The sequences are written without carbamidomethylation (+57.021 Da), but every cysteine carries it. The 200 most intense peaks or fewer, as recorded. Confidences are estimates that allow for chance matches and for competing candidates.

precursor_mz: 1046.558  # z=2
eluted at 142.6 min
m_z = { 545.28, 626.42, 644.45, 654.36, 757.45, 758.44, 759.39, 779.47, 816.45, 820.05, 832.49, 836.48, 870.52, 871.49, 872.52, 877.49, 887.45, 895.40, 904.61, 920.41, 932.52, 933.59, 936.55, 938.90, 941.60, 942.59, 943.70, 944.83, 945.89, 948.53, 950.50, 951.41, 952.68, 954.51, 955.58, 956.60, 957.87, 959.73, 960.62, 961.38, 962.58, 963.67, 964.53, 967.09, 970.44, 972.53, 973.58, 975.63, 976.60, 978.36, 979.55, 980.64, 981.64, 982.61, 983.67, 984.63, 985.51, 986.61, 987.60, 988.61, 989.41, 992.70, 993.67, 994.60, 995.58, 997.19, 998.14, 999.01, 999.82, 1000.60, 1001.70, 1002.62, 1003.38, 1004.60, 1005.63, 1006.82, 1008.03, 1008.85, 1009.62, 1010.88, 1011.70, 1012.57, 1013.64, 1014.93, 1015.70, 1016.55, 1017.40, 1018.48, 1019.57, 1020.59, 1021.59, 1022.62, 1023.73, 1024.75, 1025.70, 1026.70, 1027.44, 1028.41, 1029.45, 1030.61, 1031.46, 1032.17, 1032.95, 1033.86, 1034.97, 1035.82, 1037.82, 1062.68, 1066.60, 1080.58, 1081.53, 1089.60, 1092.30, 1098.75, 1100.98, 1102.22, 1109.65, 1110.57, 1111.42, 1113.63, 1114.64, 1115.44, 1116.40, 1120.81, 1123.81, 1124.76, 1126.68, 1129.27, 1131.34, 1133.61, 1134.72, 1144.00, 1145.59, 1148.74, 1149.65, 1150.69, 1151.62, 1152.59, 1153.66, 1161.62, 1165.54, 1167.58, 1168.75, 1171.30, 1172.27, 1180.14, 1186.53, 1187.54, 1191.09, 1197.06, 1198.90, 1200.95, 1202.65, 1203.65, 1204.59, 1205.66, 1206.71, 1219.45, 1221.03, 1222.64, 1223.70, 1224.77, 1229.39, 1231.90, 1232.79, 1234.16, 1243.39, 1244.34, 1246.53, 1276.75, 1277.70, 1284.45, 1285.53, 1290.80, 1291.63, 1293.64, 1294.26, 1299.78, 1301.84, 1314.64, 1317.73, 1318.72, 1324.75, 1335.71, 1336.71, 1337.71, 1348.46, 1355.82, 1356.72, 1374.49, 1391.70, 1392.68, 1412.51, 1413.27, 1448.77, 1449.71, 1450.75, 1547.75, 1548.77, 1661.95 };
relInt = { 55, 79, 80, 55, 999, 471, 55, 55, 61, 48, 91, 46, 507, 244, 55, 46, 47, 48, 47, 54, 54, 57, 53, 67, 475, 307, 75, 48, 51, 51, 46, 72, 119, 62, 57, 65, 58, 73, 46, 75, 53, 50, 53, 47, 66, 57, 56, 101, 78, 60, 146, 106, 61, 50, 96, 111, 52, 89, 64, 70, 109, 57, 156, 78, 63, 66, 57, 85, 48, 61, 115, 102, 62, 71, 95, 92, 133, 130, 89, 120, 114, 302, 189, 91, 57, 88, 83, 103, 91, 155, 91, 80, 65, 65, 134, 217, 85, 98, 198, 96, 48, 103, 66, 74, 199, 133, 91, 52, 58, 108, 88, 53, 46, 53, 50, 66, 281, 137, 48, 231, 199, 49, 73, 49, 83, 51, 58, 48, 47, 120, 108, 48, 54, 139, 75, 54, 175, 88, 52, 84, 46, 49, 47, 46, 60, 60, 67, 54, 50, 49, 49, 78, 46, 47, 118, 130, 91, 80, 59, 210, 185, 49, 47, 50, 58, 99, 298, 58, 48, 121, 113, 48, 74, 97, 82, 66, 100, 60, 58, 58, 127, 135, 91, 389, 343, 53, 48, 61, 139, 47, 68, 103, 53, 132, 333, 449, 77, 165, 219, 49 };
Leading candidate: GFGVAIVGN[Deamidated]YTAALPTEAALR [fairly high]
Modified residues: deamidation on N9; Calculated mass: 2091.1001 Da; Share of listed intensity explained: 37%; Cleavages seen: 9 of 20; Protein match: N-acetylmuramoyl-L-alanine amidase (PGLYRP2, Q96PD5); Taxon: Homo sapiens
Ion assignments:
545.28,b6+
626.42,b7-H2O+
644.45,b7+
757.45,y7+
758.44,y7+ M+1
816.45,b9+
870.52,y8+
871.49,y8+ M+1
941.60,y9+
942.59,y9+ M+1
979.55,b10+
980.64,b10+ M+1
1012.57,y10+
1013.64,y10+ M+1
1037.82,parent-H2O++
1080.58,b11+
1081.53,b11+ M+1
1113.63,y11+
1114.64,y11+ M+1
1133.61,b12-H2O+
1134.72,b12-H2O+ M+1
1151.62,b12+
1152.59,b12+ M+1
1204.59,b13-H2O+
1222.64,b13+
1223.70,b13+ M+1
1276.75,y12+
1277.70,y12+ M+1
1317.73,b14-H2O+
1318.72,b14-NH3+
1335.71,b14+
1336.71,b14+ M+1
1391.70,y13+
1448.77,y14+
1547.75,y15+

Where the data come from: The specimen is from Homo sapiens. The sample: method: Orbitrap Fusion Lumos, trypsin digest, CID. enzyme=trypsin. Fragmentation was carried out by CID. Expect fragment mass errors of up to 0.5 m/z.